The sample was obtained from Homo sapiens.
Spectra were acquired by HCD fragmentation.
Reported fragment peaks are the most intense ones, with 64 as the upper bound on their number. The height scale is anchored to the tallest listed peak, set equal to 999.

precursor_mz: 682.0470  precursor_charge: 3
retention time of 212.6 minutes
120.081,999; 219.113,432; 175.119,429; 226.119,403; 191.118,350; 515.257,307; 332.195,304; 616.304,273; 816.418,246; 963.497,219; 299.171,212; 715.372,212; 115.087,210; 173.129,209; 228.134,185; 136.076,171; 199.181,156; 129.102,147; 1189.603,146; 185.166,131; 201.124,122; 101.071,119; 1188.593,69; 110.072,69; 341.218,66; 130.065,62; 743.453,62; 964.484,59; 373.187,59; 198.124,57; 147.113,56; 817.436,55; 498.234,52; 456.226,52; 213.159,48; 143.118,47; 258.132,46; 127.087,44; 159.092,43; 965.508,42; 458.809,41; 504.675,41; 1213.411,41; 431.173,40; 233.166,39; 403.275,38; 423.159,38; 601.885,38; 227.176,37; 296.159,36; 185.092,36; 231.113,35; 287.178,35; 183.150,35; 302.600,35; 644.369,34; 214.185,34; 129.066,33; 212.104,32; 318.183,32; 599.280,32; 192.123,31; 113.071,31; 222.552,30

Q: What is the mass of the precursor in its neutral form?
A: The m/z less the proton mass (1.00728), all multiplied by 3, is 2043.119 Da.

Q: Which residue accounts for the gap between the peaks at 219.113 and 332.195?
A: The gap comes to 113.082. The residue that fits is leucine or isoleucine (L/I), residue mass 113.084.

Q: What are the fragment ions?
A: 175.119 y1, 515.257 y4, 258.132 y4(2+), 616.304 y5, 715.372 y6, 816.418 y7, 963.497 y8, 1188.593 y10, 219.113 b2, 332.195 b3, 743.453 b7, 498.234 y4-17, 599.280 y5-17, 191.118 a2, 173.129 TV-28 internal, 185.166 IV-28 internal, 198.124 PQ-28 internal, 199.181 II-28 internal, 201.124 TV internal, 213.159 IV internal, 226.119 PQ internal, 227.176 II internal, 228.134 VQ internal, 299.171 VQA internal, 341.218 IVQ internal, 373.187 PQF internal, 101.071 immonium Q, 120.081 immonium F, 192.123 a2 13C

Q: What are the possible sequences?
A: AFIIVQALPQFTVTPQDR (99%)